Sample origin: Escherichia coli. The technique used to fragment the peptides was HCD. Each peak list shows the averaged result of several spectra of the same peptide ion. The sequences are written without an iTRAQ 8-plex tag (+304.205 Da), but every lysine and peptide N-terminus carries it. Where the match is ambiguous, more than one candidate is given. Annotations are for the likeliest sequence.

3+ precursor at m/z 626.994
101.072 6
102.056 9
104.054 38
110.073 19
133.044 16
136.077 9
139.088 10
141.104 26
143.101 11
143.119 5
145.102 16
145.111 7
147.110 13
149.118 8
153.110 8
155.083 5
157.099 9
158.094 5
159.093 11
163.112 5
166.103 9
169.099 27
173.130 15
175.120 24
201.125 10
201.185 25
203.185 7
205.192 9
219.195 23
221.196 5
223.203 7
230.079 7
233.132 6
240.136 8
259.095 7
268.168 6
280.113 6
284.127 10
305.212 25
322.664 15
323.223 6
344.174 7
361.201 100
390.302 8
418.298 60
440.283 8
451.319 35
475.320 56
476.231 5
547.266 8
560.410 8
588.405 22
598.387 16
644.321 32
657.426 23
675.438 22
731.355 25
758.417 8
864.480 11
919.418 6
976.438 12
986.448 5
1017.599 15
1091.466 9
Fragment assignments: 104.054 imm(M) | 141.104 int PA-CO | 158.094 y1-NH3+ | 159.093 imm(W) | 169.099 int PA | 173.130 int LS-CO | 175.120 y1+ | 201.125 int LS | 230.079 int DGG | 284.127 int PAD | 305.212 cleaved tag | 322.664 y5++ | 344.174 y2-NH3+ | 361.201 y2+ | 390.302 a1+ | 418.298 b1+ | 475.320 b2+ | 476.231 y3+ | 547.266 y4+ | 560.410 a3+ | 588.405 b3+ | 644.321 y5+ | 657.426 b4-H2O+ | 675.438 b4+ | 731.355 y6+ | 919.418 y8+ | 976.438 y9+ | 1017.599 b8+ | 1091.466 y10+
Putative peptide: IGLSLDGGMSPADWR
Chance of being right: 0.99
Mods: only the fixed ones | Chemical formula: C75[13C]7H131N22[15N]O25S | Theoretical neutral mass: 1877.9612 Da | Share of listed intensity explained: 63% | Bond coverage: 14 of 14 | Protein: Putative acyl-CoA thioester hydrolase YbhC (ybhC, P46130) | Residues: 149-163 | Species: Escherichia coli